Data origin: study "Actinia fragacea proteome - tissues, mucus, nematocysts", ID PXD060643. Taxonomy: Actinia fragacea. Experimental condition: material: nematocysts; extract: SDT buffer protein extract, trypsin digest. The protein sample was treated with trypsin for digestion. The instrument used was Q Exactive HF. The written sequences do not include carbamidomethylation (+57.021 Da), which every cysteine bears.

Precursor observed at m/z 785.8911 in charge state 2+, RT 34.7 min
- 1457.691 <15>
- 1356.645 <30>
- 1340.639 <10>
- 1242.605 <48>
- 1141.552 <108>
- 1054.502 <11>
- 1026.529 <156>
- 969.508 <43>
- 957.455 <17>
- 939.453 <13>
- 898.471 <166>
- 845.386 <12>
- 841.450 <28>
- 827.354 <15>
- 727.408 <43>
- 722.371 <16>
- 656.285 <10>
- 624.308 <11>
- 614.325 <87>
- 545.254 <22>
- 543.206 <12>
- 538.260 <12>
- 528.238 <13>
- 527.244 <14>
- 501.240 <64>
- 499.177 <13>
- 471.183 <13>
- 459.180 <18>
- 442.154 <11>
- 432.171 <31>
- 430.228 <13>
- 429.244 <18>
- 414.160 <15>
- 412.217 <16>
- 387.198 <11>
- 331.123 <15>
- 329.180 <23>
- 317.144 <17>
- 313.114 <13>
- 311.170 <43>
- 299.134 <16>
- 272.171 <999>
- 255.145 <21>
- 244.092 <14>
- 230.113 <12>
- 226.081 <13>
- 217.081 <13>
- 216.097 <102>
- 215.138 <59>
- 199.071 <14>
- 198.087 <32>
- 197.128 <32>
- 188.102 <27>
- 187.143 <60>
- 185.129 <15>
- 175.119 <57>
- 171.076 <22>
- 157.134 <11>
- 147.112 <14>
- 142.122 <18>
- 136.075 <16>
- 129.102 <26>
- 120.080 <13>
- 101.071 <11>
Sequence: ITNTDGAGNLINDPR
P(correct): 99%
Not ruled out: none found
Mods: none
Calculated mass: 1569.7747 Da
Explained intensity: 88%
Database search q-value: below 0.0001
Source protein: Uncharacterized protein LOC116303760 (LOC116303760, A0A6P8IQ69)
Peak identities: [(175.119, "y(1)"), (272.171, "y(2)"), (387.198, "y(3)"), (501.240, "y(4)"), (614.325, "y(5)"), (727.408, "y(6)"), (841.450, "y(7)"), (898.471, "y(8)"), (969.508, "y(9)"), (1026.529, "y(10)"), (1141.552, "y(11)"), (1242.605, "y(12)"), (1356.645, "y(13)"), (1457.691, "y(14)"), (215.138, "b(2)"), (329.180, "b(3)"), (430.228, "b(4)"), (545.254, "b(5)"), (957.455, "b(10)"), (255.145, "y(2)-NH3"), (197.128, "b(2)-H2O"), (311.170, "b(3)-H2O"), (412.217, "b(4)-H2O"), (527.244, "b(5)-H2O"), (656.285, "b(7)-NH3"), (827.354, "b(9)-NH3"), (939.453, "b(10)-H2O"), (187.143, "a(2)"), (188.102, "internal TN-CO"), (198.087, "internal TN-H2O"), (199.071, "internal TD-H2O"), (216.097, "internal TN"), (217.081, "internal TD"), (244.092, "internal DGA"), (299.134, "internal TNT-H2O"), (313.114, "internal NTD-H2O"), (317.144, "internal TNT"), (331.123, "internal NTD"), (432.171, "internal TNTD")]